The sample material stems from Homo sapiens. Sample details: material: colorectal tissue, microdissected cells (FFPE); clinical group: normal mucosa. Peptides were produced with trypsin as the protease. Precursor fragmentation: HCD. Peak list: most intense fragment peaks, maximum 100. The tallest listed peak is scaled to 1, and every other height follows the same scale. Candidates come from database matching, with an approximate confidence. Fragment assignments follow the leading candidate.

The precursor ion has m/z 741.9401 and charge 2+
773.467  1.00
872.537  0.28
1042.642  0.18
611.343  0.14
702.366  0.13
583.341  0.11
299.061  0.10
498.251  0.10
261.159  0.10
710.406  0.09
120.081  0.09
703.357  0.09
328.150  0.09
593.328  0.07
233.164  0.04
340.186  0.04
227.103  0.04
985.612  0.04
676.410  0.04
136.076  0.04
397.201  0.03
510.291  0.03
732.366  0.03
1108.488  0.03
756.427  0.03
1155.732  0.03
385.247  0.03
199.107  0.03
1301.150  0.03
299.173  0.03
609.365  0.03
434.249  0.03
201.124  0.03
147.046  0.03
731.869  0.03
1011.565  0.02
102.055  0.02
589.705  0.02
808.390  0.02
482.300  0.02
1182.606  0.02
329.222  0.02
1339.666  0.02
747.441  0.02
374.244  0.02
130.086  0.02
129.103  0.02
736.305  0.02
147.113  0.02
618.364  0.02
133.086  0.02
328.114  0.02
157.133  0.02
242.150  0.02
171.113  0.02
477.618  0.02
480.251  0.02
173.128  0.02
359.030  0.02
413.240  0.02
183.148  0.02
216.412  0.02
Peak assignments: {"482.30": "y4", "676.41": "y6", "773.47": "y7", "872.54": "y8", "985.61": "y9", "1042.64": "y10", "1155.73": "y11", "199.11": "b2", "328.15": "b3", "498.25": "b5", "611.34": "b6", "710.41": "b7", "756.43": "y7-NH3", "480.25": "b5-H2O", "593.33": "b6-H2O", "171.11": "a2", "583.34": "a6", "227.10": "int(PE)", "340.19": "int(PEL)", "413.24": "int(ELGI)", "510.29": "int(PELGI)", "102.06": "imm E"}
Putative peptide: TPELGIVPPPPIPR [confident, 99%]
Formula: C70H115N17O18 | Monoisotopic mass: 1481.8606 Da | Mass error: +3.4 ppm | Share of listed intensity explained: 64% | From protein: DENN domain-containing protein 1A (DENND1A, Q8TEH3) | Precursor neutral mass: 1481.866 Da